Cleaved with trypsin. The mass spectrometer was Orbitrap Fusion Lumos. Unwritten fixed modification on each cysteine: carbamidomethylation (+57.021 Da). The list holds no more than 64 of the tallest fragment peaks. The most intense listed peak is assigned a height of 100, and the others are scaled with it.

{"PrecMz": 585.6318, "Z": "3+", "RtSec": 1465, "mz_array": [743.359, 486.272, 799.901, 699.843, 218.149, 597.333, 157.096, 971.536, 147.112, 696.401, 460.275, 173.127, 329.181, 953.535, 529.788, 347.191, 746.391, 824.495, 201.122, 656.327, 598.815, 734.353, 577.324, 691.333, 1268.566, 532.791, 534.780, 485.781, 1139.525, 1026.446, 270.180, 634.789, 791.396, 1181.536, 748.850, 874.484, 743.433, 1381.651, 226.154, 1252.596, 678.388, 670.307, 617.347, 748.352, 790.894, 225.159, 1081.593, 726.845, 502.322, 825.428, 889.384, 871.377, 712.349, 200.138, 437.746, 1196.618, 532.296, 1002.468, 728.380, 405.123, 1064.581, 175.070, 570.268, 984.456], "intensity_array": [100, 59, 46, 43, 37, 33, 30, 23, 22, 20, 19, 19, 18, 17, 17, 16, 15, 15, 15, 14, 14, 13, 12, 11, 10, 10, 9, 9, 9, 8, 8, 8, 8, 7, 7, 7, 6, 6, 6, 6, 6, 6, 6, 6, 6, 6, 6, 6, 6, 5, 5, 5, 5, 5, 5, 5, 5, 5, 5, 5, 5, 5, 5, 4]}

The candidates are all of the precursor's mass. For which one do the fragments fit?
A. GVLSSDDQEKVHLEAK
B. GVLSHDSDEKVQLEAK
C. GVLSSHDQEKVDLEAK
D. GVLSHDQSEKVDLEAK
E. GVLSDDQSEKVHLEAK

A (GVLSSDDQEKVHLEAK). b and y ions matched in the spectrum: 17 for A, 9 for B, 10 for C, 9 for D and 13 for E.

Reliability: 99%
Peak assignments:
743.359: y13^2+
799.901: y14^2+
699.843: y12^2+
218.149: y2
597.333: y5
157.096: b2
147.112: y1
696.401: y6
460.275: y4
329.181: y3-H2O
953.535: y8
347.191: y3
824.495: y7
201.122: y2-NH3
656.327: y11^2+
598.815: y10^2+
734.353: y13-H2O^2+
691.333: y12-NH3^2+
532.791: y9-NH3^2+
270.180: b3
791.396: y14-H2O^2+ 13C
1381.651: y12-NH3
678.388: y6-H2O
790.894: y14-H2O^2+
1081.593: y9
200.138: y2-H2O
1196.618: y10
532.296: y9-H2O^2+
405.123: int. SSDD
175.070: int. SS